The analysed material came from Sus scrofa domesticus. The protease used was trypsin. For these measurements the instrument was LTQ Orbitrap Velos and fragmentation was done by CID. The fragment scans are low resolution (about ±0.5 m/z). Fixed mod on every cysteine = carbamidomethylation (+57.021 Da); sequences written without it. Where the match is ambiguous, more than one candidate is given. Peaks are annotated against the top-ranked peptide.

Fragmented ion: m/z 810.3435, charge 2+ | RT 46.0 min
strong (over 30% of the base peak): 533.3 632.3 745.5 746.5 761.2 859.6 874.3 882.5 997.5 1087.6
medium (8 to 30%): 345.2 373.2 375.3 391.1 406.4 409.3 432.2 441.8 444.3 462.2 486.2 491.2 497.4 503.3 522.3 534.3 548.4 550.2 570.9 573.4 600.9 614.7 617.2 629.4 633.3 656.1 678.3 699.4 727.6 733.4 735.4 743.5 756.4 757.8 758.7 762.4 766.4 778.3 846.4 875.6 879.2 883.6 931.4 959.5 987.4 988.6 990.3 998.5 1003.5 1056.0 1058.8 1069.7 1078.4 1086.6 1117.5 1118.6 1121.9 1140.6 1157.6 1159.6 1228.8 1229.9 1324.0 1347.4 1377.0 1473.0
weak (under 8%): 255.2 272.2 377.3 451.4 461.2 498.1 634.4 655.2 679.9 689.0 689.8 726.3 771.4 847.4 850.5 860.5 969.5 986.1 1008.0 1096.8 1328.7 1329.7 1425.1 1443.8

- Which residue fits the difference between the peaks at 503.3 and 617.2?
  Spacing 113.9 -> asparagine (N), residue mass 114.0.

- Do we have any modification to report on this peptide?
  No, none.

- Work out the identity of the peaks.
  406.4: y(3) +NLC, 503.3: y(4) +P, 617.2: y(5) +N, 859.6: y(7) +IE, 377.3: b(3) +ESC, 491.2: b(5) +GG, 761.2: b(8) +QAA, 874.3: b(9) +I, 1003.5: b(10) +E, 1117.5: b(11) +N, 1328.7: b(13) +PN, 762.4: b(8) isotope, 860.5: y(7) isotope, 1118.6: b(11) isotope, 1329.7: b(13) isotope

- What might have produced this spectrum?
  ESCGGQAAIENPNLC (prob. 99%)

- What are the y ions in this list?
  y3, y4, y5 and y7.

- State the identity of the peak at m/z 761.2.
  m/z 761.2 corresponds to b(8), i.e. the first 8 residues (ESCGGQAA), charge 1+.

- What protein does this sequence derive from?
  Transmembrane protein 190 (TMEM190, A0A8D1UJD2), residues 41 to 55 (shared; other genes: 1).

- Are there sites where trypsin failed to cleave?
  No missed cleavages.